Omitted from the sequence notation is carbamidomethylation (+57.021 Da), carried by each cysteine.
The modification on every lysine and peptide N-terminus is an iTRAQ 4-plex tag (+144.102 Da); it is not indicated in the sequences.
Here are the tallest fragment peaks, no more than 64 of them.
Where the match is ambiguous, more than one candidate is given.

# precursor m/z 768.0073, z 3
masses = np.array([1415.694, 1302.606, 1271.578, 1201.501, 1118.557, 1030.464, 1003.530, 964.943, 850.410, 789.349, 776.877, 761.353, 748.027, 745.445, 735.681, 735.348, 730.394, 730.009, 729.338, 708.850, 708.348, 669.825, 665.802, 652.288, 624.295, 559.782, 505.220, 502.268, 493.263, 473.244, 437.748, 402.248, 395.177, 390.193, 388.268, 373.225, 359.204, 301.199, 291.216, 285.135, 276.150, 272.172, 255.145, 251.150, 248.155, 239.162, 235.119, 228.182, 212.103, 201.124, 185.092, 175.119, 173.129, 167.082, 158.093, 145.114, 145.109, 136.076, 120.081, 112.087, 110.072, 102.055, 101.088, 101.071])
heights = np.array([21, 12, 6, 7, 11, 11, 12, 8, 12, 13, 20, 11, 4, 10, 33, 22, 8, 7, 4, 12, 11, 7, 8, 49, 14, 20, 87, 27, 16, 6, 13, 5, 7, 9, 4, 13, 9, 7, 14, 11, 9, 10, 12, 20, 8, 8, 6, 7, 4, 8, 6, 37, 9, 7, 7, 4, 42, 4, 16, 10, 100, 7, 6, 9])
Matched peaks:
- y1 +R, 175.12
- y2 +P, 272.17
- y3 +S, 359.20
- y4 +N, 473.24
- y5 +K, 745.45
- y5++, 373.23
- y6++ +E, 437.75
- y7 +E, 1003.53
- y7++, 502.27
- y8 +D, 1118.56
- y8++, 559.78
- b1 +M, 276.15
- b2 +N, 390.19
- b3 +D, 505.22
- b4 +F, 652.29
- b5 +H, 789.35
- b5++, 395.18
- y1-NH3, 158.09
- y2-NH3, 255.15
- y7-H2O++, 493.26
- y10-H3PO4, 1302.61
- y11-H3PO4, 1415.69
- y11-H3PO4++, 708.35
- y12-H3PO4++, 776.88
- y13-H3PO4++, 850.41
- y15-H3PO4++, 964.94
- b9-H3PO4, 1201.50
- a1, 248.16
- a4, 624.30
- a5, 761.35
- prec-H3PO4+++, 735.35
- int. SP-H2O, 167.08
- int. SP, 185.09
- int. HI, 251.15
- int. FH, 285.14
- int. EK, 402.25
- Imm-E, 102.06
- Imm-H, 110.07
- Imm-R-NH3, 112.09
- Imm-F, 120.08
- whole tag, 145.11
- y11-H3PO4++ iso1, 708.85
- prec-H3PO4+++ iso1, 735.68
Potential peptides: {"MNDFHIS[Phospho]DDEEKNSPR": "99%"}
Formula: C87[13C]6H145N26[15N]2O36PS
Precursor mass error: +1.0 ppm
Intensity explained: 85%
Backbone bonds with an ion: 13 of 15
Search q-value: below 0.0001
Protein match: Microtubule-associated protein 9 (Map9, Q3TRR0)
Residues: 73-88
Measured neutral mass: 2301.000 Da
Order taken from the database: I6-D8

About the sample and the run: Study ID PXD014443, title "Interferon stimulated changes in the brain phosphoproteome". The sample material stems from Mus musculus. Sample conditions: material: primary astrocytes; extract: singly phosphorylated peptides; fraction: 2. The proteins underwent trypsin digestion. Instrument = Q Exactive.